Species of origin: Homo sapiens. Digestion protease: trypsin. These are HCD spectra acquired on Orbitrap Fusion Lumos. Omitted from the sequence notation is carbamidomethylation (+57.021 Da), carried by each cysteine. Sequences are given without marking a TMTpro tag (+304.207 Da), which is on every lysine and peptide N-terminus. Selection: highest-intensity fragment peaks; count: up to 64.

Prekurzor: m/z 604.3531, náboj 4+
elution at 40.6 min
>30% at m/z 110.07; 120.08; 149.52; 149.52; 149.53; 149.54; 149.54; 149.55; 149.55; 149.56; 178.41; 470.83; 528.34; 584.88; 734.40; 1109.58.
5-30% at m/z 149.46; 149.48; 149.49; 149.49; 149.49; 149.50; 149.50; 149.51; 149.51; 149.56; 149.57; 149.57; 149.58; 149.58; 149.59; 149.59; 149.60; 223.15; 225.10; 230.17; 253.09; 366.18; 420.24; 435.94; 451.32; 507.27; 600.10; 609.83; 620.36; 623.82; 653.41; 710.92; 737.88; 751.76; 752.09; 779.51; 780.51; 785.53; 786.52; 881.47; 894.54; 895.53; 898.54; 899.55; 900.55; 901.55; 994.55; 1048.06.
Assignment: DSINFLDHIN[+0.9840]GKK, 99%
Modifications: deamidation on N10
Chemical formula: C90[13C]21H179N21[15N]6O31
Calculated mass: 2413.3787 Da
Precursor mass error: +1.9 ppm
Matched intensity: 40%
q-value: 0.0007
Protein: Zinc finger matrin-type protein 2 (ZMAT2, Q96NC0)
Position in protein: 91-103
Annotation: imm. H at 110.07; imm. F at 120.08; int. LDH at 366.18; b1 at 420.24; y6(3+) at 435.94; y1 at 451.32; y3(2+) at 470.83; b2 at 507.27; y4(2+) at 528.34; y5(2+) at 584.88; p-NH3(4+) at 600.10; b3 at 620.36; b8(2+) at 623.82; y6(2+) at 653.41; y7(2+) at 710.92; b4 at 734.40; b10(2+) at 737.88; b5 at 881.47; b6 at 994.55; b7 at 1109.58